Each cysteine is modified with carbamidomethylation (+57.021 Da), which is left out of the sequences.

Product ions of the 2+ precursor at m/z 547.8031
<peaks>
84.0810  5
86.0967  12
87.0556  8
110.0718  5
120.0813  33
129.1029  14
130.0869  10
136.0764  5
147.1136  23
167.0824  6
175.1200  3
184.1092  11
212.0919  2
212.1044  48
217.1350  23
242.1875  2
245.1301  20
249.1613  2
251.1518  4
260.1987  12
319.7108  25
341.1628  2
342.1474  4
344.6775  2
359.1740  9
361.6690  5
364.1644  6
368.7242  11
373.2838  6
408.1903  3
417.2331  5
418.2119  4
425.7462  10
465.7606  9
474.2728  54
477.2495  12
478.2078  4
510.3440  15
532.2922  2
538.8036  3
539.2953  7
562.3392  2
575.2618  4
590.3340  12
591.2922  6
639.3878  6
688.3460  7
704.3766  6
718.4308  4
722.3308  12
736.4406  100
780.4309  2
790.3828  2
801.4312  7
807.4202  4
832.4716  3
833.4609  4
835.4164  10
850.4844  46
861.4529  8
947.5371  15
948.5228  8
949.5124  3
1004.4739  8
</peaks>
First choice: FPNPEHLLK [almost certain]
Modified residues: none | Formula: C52H79N13O13 | Mass error: -0.3 ppm | Backbone bonds with an ion: 8 of 8 | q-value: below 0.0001 | Precursor neutral mass: 1093.592 Da | Stretches of unproven order: none
Marked peaks: 147.1136 (y1), 260.1987 (y2), 373.2838 (y3), 510.3440 (y4), 639.3878 (y5), 736.4406 (y6), 368.7242 (y6(2+)), 850.4844 (y7), 425.7462 (y7(2+)), 947.5371 (y8), 474.2728 (y8(2+)), 245.1301 (b2), 359.1740 (b3), 722.3308 (b6), 361.6690 (b6(2+)), 835.4164 (b7), 418.2119 (b7(2+)), 129.1029 (y1-18), 130.0869 (y1-17), 242.1875 (y2-18), 718.4308 (y6-18), 832.4716 (y7-18), 833.4609 (y7-17), 417.2331 (y7-17(2+)), 465.7606 (y8-17(2+)), 341.1628 (b3-18), 342.1474 (b3-17), 217.1350 (a2), 807.4202 (a7), 538.8036 (precursor-18(2+)), 539.2953 (precursor-17(2+)), 184.1092 (int(PN-28)), 212.1044 (int(PN)), 251.1518 (int(HL)), 364.1644 (int(PEH)), 477.2495 (int(PEHL)), 478.2078 (int(NPEH)), 575.2618 (int(PNPEH)), 590.3340 (int(PEHLL)), 688.3460 (int(PNPEHL)), 84.0810 (immonium K-17), 86.0967 (immonium L/I), 87.0556 (immonium N), 110.0718 (immonium H), 120.0813 (immonium F)

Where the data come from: The sample under study is from Prevotella intermedia ATCC 25611 = DSM 20706. Recorded for this sample: strain: ATCC 25611. Proteins were subjected to digestion with trypsin. The mass spectrometer used for acquisition was Orbitrap Fusion Lumos.